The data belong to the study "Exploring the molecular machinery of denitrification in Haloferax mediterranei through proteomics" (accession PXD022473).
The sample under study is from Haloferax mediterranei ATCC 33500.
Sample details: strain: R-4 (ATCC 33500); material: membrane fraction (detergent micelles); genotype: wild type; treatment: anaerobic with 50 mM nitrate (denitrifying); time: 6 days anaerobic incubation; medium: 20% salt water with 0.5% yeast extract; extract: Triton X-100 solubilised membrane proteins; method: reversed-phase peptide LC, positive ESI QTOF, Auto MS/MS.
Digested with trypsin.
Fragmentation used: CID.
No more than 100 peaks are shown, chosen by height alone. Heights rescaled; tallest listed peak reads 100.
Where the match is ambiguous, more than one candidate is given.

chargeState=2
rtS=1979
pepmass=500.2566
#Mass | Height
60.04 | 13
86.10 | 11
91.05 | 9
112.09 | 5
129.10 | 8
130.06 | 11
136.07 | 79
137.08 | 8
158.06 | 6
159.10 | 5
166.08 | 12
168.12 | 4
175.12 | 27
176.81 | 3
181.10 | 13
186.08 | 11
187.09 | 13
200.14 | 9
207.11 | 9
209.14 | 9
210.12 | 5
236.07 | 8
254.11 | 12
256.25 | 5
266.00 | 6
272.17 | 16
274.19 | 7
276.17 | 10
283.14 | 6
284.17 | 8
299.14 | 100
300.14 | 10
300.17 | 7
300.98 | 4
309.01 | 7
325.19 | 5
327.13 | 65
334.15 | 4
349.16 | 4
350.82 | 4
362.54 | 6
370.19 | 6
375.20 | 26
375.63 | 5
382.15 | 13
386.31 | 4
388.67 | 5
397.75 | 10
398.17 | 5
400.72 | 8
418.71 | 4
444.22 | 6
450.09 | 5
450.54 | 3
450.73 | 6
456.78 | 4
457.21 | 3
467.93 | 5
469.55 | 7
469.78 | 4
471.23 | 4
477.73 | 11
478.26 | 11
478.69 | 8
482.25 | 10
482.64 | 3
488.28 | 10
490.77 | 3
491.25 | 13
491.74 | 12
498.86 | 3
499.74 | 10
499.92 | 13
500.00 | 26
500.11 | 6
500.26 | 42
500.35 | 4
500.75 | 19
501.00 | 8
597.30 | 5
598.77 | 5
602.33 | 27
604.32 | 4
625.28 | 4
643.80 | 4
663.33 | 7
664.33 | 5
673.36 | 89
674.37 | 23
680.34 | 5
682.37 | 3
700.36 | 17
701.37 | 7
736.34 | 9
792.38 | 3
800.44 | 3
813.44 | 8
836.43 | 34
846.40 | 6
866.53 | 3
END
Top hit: YYANLAER, highly likely, 90%
PTMs: none; Chemical formula: C45H66N12O14; Precursor mass error: +16.5 ppm; Intensity explained: 44%; Backbone bonds with an ion: 6 of 7; Precursor neutral mass: 998.499 Da; Residues the ladder does not order: A6-E7
Peak assignments:
imm L/I 86.10
imm R-NH3 112.09
imm Y 136.07
imm Y iso1 137.08
y1 175.12
int AN 186.08
a2 299.14
b2 327.13
y3 375.20
b3 398.17
y4 488.28
parent-H2O^2+ 491.25
parent-NH3^2+ 491.74
y5 602.33
y6 673.36
y7 836.43